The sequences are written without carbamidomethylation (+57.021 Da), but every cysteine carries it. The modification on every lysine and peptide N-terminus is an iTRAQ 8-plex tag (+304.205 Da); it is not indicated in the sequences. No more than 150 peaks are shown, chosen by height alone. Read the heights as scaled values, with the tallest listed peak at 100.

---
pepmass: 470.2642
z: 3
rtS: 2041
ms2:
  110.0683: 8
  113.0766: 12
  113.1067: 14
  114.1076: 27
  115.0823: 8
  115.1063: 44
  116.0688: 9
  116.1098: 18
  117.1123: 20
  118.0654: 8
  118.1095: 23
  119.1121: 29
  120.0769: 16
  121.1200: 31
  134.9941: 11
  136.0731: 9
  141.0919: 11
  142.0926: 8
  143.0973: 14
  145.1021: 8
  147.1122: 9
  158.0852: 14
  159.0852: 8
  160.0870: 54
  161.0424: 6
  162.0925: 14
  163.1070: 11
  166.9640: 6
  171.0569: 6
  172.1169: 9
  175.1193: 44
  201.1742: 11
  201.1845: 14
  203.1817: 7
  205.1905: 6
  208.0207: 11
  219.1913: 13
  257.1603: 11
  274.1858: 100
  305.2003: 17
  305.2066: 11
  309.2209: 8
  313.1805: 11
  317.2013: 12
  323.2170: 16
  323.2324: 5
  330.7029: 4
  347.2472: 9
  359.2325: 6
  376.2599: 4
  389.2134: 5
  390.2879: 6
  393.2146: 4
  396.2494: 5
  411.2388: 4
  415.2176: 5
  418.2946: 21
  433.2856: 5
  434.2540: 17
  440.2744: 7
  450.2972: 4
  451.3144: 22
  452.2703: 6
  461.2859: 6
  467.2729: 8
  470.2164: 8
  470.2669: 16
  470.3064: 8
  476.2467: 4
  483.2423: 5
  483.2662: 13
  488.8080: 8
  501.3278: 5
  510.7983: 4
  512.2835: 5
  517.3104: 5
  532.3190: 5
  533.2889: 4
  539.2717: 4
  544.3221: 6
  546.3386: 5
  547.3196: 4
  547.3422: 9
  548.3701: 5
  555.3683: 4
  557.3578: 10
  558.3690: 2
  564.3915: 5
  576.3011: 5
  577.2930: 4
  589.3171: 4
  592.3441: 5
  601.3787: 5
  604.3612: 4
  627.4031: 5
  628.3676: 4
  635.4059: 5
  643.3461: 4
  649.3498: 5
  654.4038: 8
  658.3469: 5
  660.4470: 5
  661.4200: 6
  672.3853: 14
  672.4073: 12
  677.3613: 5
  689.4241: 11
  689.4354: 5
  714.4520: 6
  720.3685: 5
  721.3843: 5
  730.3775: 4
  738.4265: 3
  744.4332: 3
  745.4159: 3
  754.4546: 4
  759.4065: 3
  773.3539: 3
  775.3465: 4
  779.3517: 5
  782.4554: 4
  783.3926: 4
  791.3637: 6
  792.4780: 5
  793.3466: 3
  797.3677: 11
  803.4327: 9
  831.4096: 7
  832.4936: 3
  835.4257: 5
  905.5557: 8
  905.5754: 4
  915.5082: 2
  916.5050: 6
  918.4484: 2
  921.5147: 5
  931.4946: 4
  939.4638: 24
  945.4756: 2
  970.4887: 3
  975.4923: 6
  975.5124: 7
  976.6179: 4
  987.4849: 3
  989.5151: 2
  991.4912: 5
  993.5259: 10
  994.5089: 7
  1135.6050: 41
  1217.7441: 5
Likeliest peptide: LRDMLSDVR, probability 0.99
PTMs: only the fixed ones
Formula: C52[13C]7H105N18[15N]O18S
Monoisotopic mass: 1407.7811 Da
Error: -7.3 ppm
Intensity explained: 36%
Protein's organism: Mus musculus
Stretches of unproven order: R2-D3, M4-L5
Assignments:
  274.1858 y2
  115.1063 reporter ion
  175.1193 y1
  1135.6050 b7
  121.1200 reporter ion
  119.1121 reporter ion
  114.1076 reporter ion
  118.1095 reporter ion
  418.2946 b1
  117.1123 reporter ion
  116.1098 reporter ion
  470.2669 p³⁺
  113.1067 reporter ion
  672.3853 b3-NH3
  257.1603 y2-NH3
  689.4241 b3
  803.4327 b4-NH3
  467.2729 b5²⁺
  661.4200 a3
  389.2134 y3
  415.2176 int LSDV
  720.3685 y6
  991.4912 y8
  476.2467 y4
  510.7983 b6²⁺

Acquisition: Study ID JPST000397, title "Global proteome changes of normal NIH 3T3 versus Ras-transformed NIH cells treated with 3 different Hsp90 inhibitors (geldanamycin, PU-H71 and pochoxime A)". Material from Mus musculus was analysed. Sample conditions: material: cultured fibroblast cells; time: 24 h treatment; medium: DMEM with 10% fetal bovine serum; mixed in run: normal NIH-3T3 and Ras-transformed NIH-3T3 cells treated with vehicle (DMSO), geldanamycin, PU-H71 or pochoxime A. Protein digestion was performed with trypsin. Measured on TripleTOF 5600.